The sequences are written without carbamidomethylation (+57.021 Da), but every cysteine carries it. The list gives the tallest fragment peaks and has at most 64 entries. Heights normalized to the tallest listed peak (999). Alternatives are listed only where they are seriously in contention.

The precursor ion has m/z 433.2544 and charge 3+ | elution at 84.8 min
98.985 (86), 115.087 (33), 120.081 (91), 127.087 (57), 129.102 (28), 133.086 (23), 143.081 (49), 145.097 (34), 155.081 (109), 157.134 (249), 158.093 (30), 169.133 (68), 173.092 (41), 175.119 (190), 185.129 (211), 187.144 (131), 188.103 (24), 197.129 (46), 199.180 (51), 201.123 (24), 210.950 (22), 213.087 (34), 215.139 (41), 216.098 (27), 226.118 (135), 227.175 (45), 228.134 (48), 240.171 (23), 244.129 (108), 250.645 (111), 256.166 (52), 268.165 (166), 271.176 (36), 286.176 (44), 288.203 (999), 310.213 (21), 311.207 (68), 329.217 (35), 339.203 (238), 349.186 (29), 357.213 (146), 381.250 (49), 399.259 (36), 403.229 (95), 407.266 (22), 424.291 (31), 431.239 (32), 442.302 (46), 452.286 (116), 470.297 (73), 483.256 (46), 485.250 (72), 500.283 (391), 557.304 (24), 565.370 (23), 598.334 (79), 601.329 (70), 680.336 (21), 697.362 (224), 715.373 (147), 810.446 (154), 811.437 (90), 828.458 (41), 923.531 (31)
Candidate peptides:
* IAATILNTPDLR, confident, 99%
Elemental formula: C57H100N16O18; Calculated monoisotopic mass: 1296.7402 Da; Explained intensity: 86%; Backbone bonds with an ion: 10 of 11; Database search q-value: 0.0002; Protein: Aspartate aminotransferase (LOC127351628, A0A8C4EX40); Species: Dicentrarchus labrax; Neutral mass: 1296.741 Da; Order not shown by the fragments: I1-A2
Fragment annotation:
m/z 115.087: AA-CO internal
m/z 143.081: AA internal
m/z 145.097: AT-CO internal
m/z 155.081: AT-H2O internal
m/z 157.134: a2
m/z 158.093: y1-NH3
m/z 173.092: AT internal
m/z 175.119: y1
m/z 185.129: b2
m/z 187.144: TI-CO internal
m/z 188.103: NT-CO internal
m/z 197.129: TI-H2O internal
m/z 199.180: IL-CO internal
m/z 213.087: PD internal
m/z 215.139: TI internal
m/z 216.098: NT internal
m/z 226.118: AAT-H2O internal
m/z 227.175: IL internal
m/z 228.134: LN internal
m/z 244.129: AAT internal
m/z 250.645: y4^2+
m/z 256.166: b3
m/z 268.165: ATI-H2O internal
m/z 271.176: y2-NH3
m/z 286.176: ATI internal
m/z 288.203: y2
m/z 329.217: a4
m/z 339.203: b4-H2O
m/z 349.186: y6-H2O^2+
m/z 357.213: b4
m/z 399.259: ATIL internal
m/z 403.229: y3
m/z 442.302: a5
m/z 452.286: b5-H2O
m/z 470.297: b5
m/z 483.256: y4-NH3
m/z 500.283: y4
m/z 565.370: b6-H2O
m/z 601.329: y5
m/z 697.362: y6-H2O
m/z 715.373: y6
m/z 810.446: y7-H2O
m/z 811.437: y7-NH3
m/z 828.458: y7
m/z 923.531: y8-H2O

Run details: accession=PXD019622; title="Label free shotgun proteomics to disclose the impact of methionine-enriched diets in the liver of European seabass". The biological source of the sample is Dicentrarchus labrax. European seabass juveniles were fed plant-based diets with four dietary methionine levels (0.77%, 1%, 1.36% and 1.66% w/w; 1% is the reference diet) for 85 days in triplicate tanks. Liver proteomes of three fish per tank (nine per diet) were compared by label-free shotgun proteomics to assess the hepatic response to methionine supplementation. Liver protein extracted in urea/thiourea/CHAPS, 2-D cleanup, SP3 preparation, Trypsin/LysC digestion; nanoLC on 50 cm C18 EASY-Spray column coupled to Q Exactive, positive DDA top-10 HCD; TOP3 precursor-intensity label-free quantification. Sample details: material: liver; time: 85 days of feeding. Proteins were proteolysed with trypsin. The mass spectrometer was Q Exactive.